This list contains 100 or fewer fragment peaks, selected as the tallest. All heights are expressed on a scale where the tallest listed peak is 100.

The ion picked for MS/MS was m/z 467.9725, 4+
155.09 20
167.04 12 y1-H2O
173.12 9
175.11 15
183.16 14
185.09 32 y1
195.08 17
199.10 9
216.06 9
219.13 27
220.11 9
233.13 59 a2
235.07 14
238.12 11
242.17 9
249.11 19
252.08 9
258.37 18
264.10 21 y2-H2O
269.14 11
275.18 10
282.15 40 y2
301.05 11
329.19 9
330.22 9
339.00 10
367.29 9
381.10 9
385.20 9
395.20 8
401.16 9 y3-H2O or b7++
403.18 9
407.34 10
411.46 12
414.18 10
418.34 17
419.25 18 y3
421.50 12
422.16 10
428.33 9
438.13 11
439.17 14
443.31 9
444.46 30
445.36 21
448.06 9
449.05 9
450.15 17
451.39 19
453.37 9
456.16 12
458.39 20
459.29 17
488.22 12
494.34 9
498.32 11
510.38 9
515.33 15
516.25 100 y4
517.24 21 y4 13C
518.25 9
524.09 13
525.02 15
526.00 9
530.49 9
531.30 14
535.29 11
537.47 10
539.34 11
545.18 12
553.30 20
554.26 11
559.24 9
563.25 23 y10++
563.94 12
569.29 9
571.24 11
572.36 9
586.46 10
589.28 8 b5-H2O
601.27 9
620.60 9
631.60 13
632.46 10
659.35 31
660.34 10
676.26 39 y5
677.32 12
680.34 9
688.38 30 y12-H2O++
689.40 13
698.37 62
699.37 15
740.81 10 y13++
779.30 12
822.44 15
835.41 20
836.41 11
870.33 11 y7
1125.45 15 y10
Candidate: FIQSMHGPTGHC(+57.02)PHPR(+10.01) 0.99
PTMs: carbamidomethylation on C12 and a heavy SILAC label on R16
Molecular formula: C74[13C]6H119N23[15N]4O21S2
Theoretical neutral mass: 1867.8598 Da
Mass error: +0.6 ppm
Explained intensity: 29%
Backbone bonds with an ion: 8 of 15
From protein: C-Maf-inducing protein (CMIP, Q8IY22)
Residues: 307-322
Neutral mass: 1867.861 Da

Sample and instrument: The sample derives from Homo sapiens. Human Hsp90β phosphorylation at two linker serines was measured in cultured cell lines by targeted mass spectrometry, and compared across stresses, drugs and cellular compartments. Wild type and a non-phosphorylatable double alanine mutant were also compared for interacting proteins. The experiment used Orbitrap Fusion as its mass spectrometer. MS2 resolution: low (0.5 m/z tolerance).